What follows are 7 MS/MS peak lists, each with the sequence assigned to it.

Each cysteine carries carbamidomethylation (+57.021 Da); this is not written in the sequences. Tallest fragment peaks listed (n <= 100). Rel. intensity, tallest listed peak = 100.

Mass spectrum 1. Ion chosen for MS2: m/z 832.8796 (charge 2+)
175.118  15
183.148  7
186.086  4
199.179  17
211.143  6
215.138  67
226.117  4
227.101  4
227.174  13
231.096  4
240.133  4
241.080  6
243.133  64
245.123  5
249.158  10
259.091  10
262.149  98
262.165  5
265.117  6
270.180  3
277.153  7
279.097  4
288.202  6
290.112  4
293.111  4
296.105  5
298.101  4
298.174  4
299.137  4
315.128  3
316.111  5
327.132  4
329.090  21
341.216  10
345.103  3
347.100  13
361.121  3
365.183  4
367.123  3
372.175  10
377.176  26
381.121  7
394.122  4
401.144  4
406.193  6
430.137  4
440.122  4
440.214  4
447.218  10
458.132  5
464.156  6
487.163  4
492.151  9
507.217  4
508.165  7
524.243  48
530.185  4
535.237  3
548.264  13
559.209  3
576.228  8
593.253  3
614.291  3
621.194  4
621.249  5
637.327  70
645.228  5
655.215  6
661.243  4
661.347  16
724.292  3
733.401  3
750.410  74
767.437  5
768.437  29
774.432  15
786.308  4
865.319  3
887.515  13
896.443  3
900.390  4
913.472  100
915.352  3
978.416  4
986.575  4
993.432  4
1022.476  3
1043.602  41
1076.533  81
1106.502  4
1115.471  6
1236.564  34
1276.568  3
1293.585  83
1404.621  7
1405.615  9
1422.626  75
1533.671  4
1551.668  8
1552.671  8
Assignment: LEEGCYYLLFDSR 99%
Order not shown by the fragments: none
Peak assignments:
- 175.118: y1
- 199.179: int. LL-CO
- 215.138: a2
- 227.174: int. LL
- 231.096: int. EE-CO
- 241.080: int. EE-H2O
- 243.133: b2
- 245.123: y2-NH3
- 249.158: int. YL-CO
- 259.091: int. EE
- 262.149: y2
- 277.153: int. YL
- 298.101: int. EEG-H2O
- 299.137: int. YY-CO
- 316.111: int. EEG
- 327.132: int. YY
- 329.090: int. EGC-H2O
- 347.100: int. EGC
- 372.175: b3
- 377.176: y3
- 381.121: int. GCY
- 440.214: int. YYL
- 487.163: int. CYY
- 507.217: y4-NH3
- 524.243: y4
- 637.327: y5
- 750.410: y6
- 896.443: y7-NH3
- 913.472: y7
- 915.352: b7
- 1076.533: y8
- 1236.564: y9
- 1276.568: y10-NH3
- 1293.585: y10
- 1404.621: y11-H2O
- 1405.615: y11-H2O+i
- 1422.626: y11
- 1533.671: y12-H2O
- 1551.668: y12
- 1552.671: y12+i

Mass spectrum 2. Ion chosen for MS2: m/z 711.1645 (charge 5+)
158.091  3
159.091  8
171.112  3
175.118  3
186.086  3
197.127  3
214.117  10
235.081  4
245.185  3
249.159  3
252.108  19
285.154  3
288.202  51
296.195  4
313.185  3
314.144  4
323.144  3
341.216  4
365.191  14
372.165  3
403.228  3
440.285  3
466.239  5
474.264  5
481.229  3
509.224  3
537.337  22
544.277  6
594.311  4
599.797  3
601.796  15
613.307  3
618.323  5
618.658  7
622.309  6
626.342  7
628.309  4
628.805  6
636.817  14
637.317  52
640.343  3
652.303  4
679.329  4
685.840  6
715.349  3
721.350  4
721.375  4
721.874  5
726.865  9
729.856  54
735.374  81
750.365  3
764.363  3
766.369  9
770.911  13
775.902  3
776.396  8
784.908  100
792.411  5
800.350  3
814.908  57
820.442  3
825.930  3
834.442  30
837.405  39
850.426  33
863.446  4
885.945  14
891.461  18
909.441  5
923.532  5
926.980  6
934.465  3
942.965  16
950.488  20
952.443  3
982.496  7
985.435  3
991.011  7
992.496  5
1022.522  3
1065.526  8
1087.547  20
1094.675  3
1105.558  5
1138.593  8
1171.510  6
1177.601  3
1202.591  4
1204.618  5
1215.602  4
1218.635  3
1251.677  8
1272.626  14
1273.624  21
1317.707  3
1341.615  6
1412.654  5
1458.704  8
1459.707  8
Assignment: NHLTGETQALHAPVVVNAAGIWGQHIAEYADLR 99%
Order not shown by the fragments: N1-H2, G5-E6, T7-A9, E28-Y29
Peak assignments:
- 158.091: y1-NH3
- 159.091: immonium W
- 171.112: int. GI
- 175.118: y1
- 186.086: int. NA
- 197.127: int. PV
- 214.117: int. VN
- 235.081: b2-NH3
- 252.108: b2
- 285.154: int. VNA
- 288.202: y2
- 296.195: int. PVV
- 313.185: int. QAL
- 314.144: int. NAAG
- 323.144: int. GQH
- 365.191: b3
- 372.165: int. WGQ
- 403.228: y3
- 466.239: b4
- 474.264: y4
- 509.224: int. WGQH
- 544.277: y9²⁺
- 599.797: y10-NH3²⁺
- 601.796: b11²⁺
- 618.323: b18³⁺
- 618.658: b18³⁺+i
- 628.309: b12-H2O²⁺
- 628.805: b12-NH3²⁺
- 636.817: y11²⁺
- 637.317: b12²⁺
- 652.303: b6
- 685.840: b13²⁺
- 726.865: b14-NH3²⁺
- 729.856: y12²⁺
- 735.374: b14²⁺
- 766.369: y6
- 775.902: b15-H2O²⁺
- 776.396: b15-NH3²⁺
- 784.908: b15²⁺
- 814.908: y14²⁺
- 825.930: b16-NH3²⁺
- 834.442: b16²⁺
- 837.405: y7
- 850.426: y15²⁺
- 885.945: y16²⁺
- 891.461: b17²⁺
- 926.980: b18²⁺
- 942.965: y17²⁺
- 950.488: y8
- 952.443: b9
- 982.496: b20-NH3²⁺
- 991.011: b20²⁺
- 992.496: y18²⁺
- 1065.526: b10
- 1087.547: y9
- 1202.591: b11
- 1215.602: y10
- 1272.626: y11
- 1273.624: b12
- 1458.704: y12
- 1459.707: y12+i

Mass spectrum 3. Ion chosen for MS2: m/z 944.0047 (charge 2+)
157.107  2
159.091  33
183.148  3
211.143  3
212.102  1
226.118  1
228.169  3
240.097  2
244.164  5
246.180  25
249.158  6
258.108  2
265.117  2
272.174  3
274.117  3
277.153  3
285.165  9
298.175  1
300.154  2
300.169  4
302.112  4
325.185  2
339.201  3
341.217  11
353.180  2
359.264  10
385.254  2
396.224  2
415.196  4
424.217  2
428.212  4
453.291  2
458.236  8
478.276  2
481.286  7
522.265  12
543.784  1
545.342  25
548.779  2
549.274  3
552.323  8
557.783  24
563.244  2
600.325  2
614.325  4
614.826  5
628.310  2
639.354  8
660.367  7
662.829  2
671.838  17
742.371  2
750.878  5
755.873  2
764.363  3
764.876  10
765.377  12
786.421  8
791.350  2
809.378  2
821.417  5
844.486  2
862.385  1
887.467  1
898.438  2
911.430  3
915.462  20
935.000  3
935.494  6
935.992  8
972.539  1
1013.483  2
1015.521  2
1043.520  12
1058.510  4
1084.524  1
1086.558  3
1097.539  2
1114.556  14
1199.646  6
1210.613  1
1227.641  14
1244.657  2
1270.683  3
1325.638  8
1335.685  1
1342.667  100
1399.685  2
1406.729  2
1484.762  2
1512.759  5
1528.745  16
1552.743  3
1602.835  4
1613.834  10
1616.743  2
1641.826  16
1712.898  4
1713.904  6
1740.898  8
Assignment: RQPVASFEQALDWLVK 99%
Order not shown by the fragments: R1-Q2, P3-V4
Peak assignments:
- 159.091: immonium W
- 226.118: int. QP
- 228.169: y2-H2O
- 240.097: int. EQ-H2O
- 246.180: y2
- 258.108: int. EQ
- 272.174: int. WL-CO
- 274.117: int. DW-CO
- 285.165: b2
- 300.154: int. ALD
- 300.169: int. WL
- 302.112: int. DW
- 325.185: int. QPV
- 359.264: y3
- 396.224: int. QPVA
- 415.196: int. LDW
- 428.212: int. QALD
- 453.291: a4
- 458.236: b8²⁺
- 481.286: b4
- 522.265: b9²⁺
- 545.342: y4
- 548.779: b10-H2O²⁺
- 549.274: b10-NH3²⁺
- 552.323: b5
- 557.783: b10²⁺
- 614.325: b11²⁺
- 614.826: b11²⁺+i
- 639.354: b6
- 660.367: y5
- 662.829: b12-H2O²⁺
- 671.838: b12²⁺
- 755.873: b13-H2O²⁺
- 764.876: b13²⁺
- 765.377: b13²⁺+i
- 786.421: b7
- 821.417: b14²⁺
- 844.486: y7
- 887.467: a8
- 898.438: b8-NH3
- 915.462: b8
- 935.000: precursor-H2O²⁺
- 935.494: precursor-NH3²⁺
- 935.992: precursor-NH3²⁺+i
- 972.539: y8
- 1015.521: a9
- 1043.520: b9
- 1086.558: a10
- 1097.539: b10-NH3
- 1114.556: b10
- 1199.646: a11
- 1210.613: b11-NH3
- 1227.641: b11
- 1325.638: b12-NH3
- 1335.685: y11
- 1342.667: b12
- 1406.729: y12
- 1528.745: b13
- 1602.835: y14
- 1613.834: a14
- 1641.826: b14
- 1712.898: y15-H2O
- 1713.904: y15-H2O+i
- 1740.898: b15

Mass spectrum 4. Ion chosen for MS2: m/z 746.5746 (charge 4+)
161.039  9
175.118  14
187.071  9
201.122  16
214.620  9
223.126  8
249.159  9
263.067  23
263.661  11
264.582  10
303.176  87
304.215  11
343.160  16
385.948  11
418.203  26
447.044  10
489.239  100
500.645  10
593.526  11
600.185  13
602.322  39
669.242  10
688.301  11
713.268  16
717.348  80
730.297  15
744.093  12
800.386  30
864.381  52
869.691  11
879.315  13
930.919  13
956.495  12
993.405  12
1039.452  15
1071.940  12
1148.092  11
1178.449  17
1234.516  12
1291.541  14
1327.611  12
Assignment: DSGQNDLIDEDTRDM(ox)LEGVM(ox)DIADQR 90%
Order not shown by the fragments: D1-L7, I8-V19
Peak assignments:
- 175.118: y1
- 187.071: int. EG
- 263.067: int. DM(ox)
- 303.176: y2
- 343.160: int. NDL
- 418.203: y3
- 489.239: y4
- 600.185: b6-NH3
- 602.322: y5
- 713.268: b7-NH3
- 717.348: y6
- 730.297: b7
- 800.386: y7-CH4SO
- 864.381: y7

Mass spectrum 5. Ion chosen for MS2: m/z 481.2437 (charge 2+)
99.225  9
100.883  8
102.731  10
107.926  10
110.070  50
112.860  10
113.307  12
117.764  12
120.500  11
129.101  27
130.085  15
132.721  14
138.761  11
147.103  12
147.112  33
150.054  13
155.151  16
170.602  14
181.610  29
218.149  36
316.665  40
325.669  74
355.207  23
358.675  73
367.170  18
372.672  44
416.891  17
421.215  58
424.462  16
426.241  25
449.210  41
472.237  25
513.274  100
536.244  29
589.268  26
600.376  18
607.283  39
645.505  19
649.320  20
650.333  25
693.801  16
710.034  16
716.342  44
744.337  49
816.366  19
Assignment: (pyro)-QSIHSAHAK 99%
Order not shown by the fragments: Q1-I3
Peak assignments:
- 110.070: immonium H
- 129.101: y1-H2O
- 130.085: y1-NH3
- 147.112: y1
- 218.149: y2
- 316.665: y6-H2O²⁺
- 325.669: y6²⁺
- 355.207: y3
- 367.170: int. SAHA
- 372.672: b7²⁺
- 421.215: a4
- 426.241: y4
- 449.210: b4
- 472.237: precursor-H2O²⁺
- 513.274: y5
- 536.244: b5
- 589.268: b6-H2O
- 607.283: b6
- 650.333: y6
- 716.342: a7
- 744.337: b7

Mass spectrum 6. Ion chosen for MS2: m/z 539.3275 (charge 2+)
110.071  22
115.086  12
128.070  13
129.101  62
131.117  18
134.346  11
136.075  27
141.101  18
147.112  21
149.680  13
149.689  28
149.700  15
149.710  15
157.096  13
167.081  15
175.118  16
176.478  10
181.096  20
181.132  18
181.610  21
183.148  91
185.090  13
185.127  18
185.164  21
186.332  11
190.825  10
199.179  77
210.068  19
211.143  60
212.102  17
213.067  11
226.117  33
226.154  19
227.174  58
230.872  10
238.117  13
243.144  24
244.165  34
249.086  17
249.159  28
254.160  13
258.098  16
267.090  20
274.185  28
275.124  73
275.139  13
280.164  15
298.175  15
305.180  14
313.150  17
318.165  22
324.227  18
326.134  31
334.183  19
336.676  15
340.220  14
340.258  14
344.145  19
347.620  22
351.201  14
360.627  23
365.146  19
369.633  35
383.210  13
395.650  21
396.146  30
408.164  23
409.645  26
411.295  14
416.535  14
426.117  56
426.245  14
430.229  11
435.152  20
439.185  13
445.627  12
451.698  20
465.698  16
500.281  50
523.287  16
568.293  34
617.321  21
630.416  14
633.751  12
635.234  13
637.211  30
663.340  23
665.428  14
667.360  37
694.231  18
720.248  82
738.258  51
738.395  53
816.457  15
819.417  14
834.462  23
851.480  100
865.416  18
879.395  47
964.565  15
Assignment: IILAVGQHAR 99%
Order not shown by the fragments: G6-Q7, H8-A9
Peak assignments:
- 110.071: immonium H
- 175.118: y1
- 199.179: a2
- 227.174: b2
- 334.183: y6²⁺
- 340.258: b3
- 383.210: y3
- 411.295: b4
- 426.245: y8²⁺
- 568.293: y5
- 667.360: y6
- 738.395: y7
- 851.480: y8
- 964.565: y9

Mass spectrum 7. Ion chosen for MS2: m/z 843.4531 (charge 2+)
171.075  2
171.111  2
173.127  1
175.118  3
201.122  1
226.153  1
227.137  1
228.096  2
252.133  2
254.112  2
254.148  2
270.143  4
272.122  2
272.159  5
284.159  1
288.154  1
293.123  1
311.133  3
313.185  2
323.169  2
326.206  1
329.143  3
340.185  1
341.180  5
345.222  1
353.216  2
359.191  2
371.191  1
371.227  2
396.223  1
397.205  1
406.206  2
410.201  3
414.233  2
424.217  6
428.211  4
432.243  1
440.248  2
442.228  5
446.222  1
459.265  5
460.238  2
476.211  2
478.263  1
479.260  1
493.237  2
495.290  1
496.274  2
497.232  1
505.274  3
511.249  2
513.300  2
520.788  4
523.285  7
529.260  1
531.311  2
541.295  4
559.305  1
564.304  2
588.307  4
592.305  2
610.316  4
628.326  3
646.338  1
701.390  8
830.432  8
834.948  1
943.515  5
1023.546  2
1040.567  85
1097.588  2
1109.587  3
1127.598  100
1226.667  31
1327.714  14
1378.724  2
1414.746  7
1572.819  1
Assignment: LGTSTVSPIELENAVR 99%
Order not shown by the fragments: A14-V15
Peak assignments:
- 171.111: b2
- 173.127: int. TV-CO
- 175.118: y1
- 201.122: int. TV
- 254.148: b3-H2O
- 270.143: int. STV-H2O
- 272.159: b3
- 284.159: int. VSP
- 288.154: int. STV
- 340.185: int. PIE
- 341.180: b4-H2O
- 345.222: y3
- 359.191: b4
- 428.211: int. LENA
- 432.243: a5
- 442.228: b5-H2O
- 459.265: y4
- 460.238: b5
- 520.788: y9²⁺
- 531.311: a6
- 541.295: b6-H2O
- 559.305: b6
- 564.304: y10²⁺
- 588.307: y5
- 628.326: b7-H2O
- 646.338: b7
- 701.390: y6
- 830.432: y7
- 943.515: y8
- 1023.546: y9-NH3
- 1040.567: y9
- 1109.587: y10-H2O
- 1127.598: y10
- 1226.667: y11
- 1327.714: y12
- 1414.746: y13
- 1572.819: y15

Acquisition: The digest was prepared with trypsin. Instrument: Orbitrap Fusion Lumos (fragmentation by HCD).